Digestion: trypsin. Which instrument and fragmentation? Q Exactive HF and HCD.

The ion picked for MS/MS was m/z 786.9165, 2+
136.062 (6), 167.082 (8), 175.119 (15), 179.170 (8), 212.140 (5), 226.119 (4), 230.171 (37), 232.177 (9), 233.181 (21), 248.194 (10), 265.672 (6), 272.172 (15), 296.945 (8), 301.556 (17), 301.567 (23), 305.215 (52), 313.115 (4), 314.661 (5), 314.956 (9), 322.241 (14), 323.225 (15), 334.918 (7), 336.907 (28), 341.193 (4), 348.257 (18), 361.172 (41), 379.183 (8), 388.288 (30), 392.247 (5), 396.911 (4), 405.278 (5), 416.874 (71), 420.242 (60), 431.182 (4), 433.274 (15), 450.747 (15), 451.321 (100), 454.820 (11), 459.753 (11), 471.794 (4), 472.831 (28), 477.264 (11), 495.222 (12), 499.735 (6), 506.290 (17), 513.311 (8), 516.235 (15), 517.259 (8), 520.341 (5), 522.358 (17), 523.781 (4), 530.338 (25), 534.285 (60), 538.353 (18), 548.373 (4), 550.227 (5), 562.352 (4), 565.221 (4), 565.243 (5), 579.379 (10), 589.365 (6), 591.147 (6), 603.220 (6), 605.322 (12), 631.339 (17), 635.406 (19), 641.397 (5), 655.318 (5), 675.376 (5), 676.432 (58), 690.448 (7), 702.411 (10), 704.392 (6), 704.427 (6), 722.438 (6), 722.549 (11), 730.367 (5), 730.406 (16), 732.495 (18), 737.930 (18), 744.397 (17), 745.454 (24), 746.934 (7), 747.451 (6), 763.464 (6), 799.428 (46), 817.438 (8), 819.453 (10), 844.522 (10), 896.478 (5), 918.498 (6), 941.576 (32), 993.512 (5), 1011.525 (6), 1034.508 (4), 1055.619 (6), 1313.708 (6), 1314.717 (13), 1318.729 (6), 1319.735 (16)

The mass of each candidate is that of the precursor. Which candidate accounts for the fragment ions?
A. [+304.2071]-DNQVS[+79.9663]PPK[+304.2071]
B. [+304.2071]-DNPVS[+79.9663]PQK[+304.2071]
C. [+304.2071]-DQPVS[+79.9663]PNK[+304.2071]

Choice B, [+304.2071]-DNPVS[+79.9663]PQK[+304.2071]. For the b and y ions, the match counts are 4 for A, 7 for B and 2 for C.

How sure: very strong, 99%
Fragment ions: 305.215: tag ion; 392.247: a1; 420.242: b1; 451.321: y1; 506.290: a2; 517.259: b2-NH3; 534.285: b2; 562.352: y2-NH3; 579.379: y2; 631.339: b3; 676.432: y3; 702.411: a4; 730.406: b4; 737.930: precursor-H3PO4++; 745.454: y4-H3PO4; 799.428: b5-H3PO4; 844.522: y5-H3PO4; 896.478: b6-H3PO4; 941.576: y6-H3PO4; 1055.619: y7-H3PO4